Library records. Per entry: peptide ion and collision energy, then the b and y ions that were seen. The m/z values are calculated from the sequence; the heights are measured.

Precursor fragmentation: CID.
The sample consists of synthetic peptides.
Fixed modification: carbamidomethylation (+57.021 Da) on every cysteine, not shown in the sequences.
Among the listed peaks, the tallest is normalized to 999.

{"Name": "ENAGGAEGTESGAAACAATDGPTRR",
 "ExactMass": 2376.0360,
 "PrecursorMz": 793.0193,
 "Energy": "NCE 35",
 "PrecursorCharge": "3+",
 "productMz": [293.675, 315.130, 437.230, 500.210, 552.764, 586.342, 588.283, 623.802, 629.253, 659.320, 687.831, 731.347, 846.392, 874.903, 939.424, 974.943, 1003.396, 1031.964, 1067.483, 1131.455],
 "rel_int": [50, 20, 20, 20, 20, 70, 30, 10, 20, 20, 110, 160, 170, 999, 789, 250, 260, 400, 230, 10],
 "ann": ["y5(2+)", "b3", "y8(2+)", "b6", "y10(2+)", "y5", "y11(2+)", "y12(2+)", "b7", "y13(2+)", "y14(2+)", "y15(2+)", "y17(2+)", "y18(2+)", "y19(2+)", "y20(2+)", "b11", "y22(2+)", "y23(2+)", "b13"]}

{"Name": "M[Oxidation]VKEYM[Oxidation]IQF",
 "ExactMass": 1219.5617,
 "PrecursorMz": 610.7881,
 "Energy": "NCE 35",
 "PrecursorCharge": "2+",
 "productMz": [247.111, 294.145, 375.206, 407.677, 464.219, 487.736, 504.249, 528.249, 554.264, 667.312, 814.347, 846.370, 927.431, 974.465, 1055.490],
 "rel_int": [20, 90, 20, 160, 220, 20, 20, 999, 20, 30, 240, 10, 260, 20, 40],
 "ann": ["b2", "y2", "b3", "b6(2+)", "b7(2+)", "y7(2+)", "b4", "b8(2+)", "y4", "b5", "b6", "y6", "b7", "y7", "b8"]}

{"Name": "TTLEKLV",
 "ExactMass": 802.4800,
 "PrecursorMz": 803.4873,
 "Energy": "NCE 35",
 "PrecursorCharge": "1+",
 "productMz": [359.265, 445.229, 488.308, 573.324, 601.392, 686.408],
 "rel_int": [60, 190, 30, 200, 30, 999],
 "ann": ["y3", "b4", "y4", "b5", "y5", "b6"]}

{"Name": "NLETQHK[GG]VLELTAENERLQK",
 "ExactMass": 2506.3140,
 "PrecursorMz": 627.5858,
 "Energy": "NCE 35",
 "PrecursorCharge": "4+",
 "productMz": [228.134, 357.177, 394.225, 458.225, 481.932, 483.244, 494.265, 514.954, 532.778, 544.788, 574.300, 586.283, 589.320, 595.667, 601.330, 612.315, 641.353, 653.841, 665.852, 707.363, 710.383, 717.722, 722.394, 723.342, 745.057, 760.907, 771.928, 787.442, 796.426, 798.431, 961.526],
 "rel_int": [30, 30, 10, 10, 10, 10, 20, 20, 40, 70, 10, 10, 60, 40, 110, 40, 40, 20, 130, 20, 10, 290, 120, 170, 10, 999, 40, 30, 20, 70, 10],
 "ann": ["b2", "b3", "y6(2+)", "b4", "y12(3+)", "b7(2+)", "y8(2+)", "y13(3+)", "b8(2+)", "y9(2+)", "b14(3+)", "b5", "b9(2+)", "y14(3+)", "y10(2+)", "b15(3+)", "y15(3+)", "b10(2+)", "y11(2+)", "b17(3+)", "b11(2+)", "y17(3+)", "y12(2+)", "b6", "b18(3+)", "b12(2+)", "y13(2+)", "y6", "b13(2+)", "y19(3+)", "y15(2+)"]}

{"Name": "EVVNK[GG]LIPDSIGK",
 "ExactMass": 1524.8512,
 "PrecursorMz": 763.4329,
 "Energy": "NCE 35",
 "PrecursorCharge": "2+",
 "productMz": [404.250, 455.771, 519.277, 542.822, 599.843, 616.330, 649.377, 684.367, 698.912, 729.414, 797.452, 842.498, 910.536, 1084.636, 1122.615, 1198.679, 1322.731],
 "rel_int": [50, 20, 10, 20, 110, 999, 160, 40, 30, 200, 50, 140, 340, 30, 20, 40, 30],
 "ann": ["y4", "b7(2+)", "y5", "y9(2+)", "y10(2+)", "y6", "y11(2+)", "b5", "y12(2+)", "y7", "b6", "y8", "b7", "y9", "b9", "y10", "b11"]}